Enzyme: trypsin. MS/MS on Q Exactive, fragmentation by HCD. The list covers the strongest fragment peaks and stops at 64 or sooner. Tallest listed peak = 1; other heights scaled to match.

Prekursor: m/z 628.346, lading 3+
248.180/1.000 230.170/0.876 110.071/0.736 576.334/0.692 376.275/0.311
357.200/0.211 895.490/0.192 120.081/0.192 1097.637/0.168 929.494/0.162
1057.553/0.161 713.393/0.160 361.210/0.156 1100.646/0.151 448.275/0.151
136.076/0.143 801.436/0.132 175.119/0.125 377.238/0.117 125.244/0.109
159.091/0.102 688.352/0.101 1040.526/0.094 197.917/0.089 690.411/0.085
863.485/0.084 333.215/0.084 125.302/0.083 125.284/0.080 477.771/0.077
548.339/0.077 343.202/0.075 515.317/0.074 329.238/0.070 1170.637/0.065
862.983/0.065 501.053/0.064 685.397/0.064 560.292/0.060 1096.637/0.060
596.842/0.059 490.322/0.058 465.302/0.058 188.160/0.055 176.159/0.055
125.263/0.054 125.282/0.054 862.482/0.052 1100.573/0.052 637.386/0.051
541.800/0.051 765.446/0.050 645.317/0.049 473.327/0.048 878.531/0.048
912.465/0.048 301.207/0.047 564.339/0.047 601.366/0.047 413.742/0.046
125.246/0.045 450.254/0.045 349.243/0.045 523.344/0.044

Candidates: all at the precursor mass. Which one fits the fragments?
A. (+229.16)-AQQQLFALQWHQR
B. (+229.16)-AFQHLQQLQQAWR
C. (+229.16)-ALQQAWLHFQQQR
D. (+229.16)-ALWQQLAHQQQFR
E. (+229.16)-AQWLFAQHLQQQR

B.

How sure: 0.99
Peak labels:
imm. H 110.071
imm. F 120.081
imm. W 159.091
y1 175.119
intact tag 230.170
b1 301.207
b4++ 357.200
b5++ 413.742
b2 448.275
b6++ 477.771
b7++ 541.800
a3 548.339
y4 560.292
b3 576.334
a4 685.397
y5 688.352
b4 713.393
y6 801.436
y7-NH3 912.465
y7 929.494
y8-NH3 1040.526
y8 1057.553
y9 1170.637